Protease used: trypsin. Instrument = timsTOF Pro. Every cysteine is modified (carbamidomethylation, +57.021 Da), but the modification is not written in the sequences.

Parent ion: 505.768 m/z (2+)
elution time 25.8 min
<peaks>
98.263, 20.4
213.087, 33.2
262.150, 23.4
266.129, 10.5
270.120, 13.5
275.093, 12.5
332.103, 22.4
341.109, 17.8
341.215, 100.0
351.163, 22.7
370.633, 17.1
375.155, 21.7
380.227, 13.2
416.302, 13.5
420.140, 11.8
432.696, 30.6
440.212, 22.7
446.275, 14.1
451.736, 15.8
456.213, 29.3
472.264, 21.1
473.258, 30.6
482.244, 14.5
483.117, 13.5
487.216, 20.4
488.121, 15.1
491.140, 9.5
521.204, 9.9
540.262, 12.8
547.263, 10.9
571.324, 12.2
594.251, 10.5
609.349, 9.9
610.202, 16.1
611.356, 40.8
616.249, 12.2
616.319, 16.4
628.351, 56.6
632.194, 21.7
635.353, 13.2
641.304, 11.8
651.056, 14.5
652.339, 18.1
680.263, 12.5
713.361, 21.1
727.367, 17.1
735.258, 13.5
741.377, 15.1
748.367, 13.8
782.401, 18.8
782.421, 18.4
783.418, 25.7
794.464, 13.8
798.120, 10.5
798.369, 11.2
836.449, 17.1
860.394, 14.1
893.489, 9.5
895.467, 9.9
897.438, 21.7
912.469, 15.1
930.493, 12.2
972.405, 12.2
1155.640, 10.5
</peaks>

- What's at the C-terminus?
  Residue: lysine (K).

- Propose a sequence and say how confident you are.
  VEGPGVMPPK [almost certain]

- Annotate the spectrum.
  341.215 → y3
628.351 → y6
440.212 → b5
472.264 → y4
782.421 → y8
571.324 → y5

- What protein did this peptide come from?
  protein-glutamine gamma-glutamyltransferase (LOC110532935, A0A8C7PIR8, Oncorhynchus mykiss), residues 636 to 645 (not unique: other genes encoding it, 6).

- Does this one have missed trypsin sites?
  Missed cleavages: none.

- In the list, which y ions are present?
  y3, y4, y5, y6 and y8.

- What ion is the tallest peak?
  m/z 341.215 is assigned as y3, that is, the last 3 residues (PPK), charge 1+.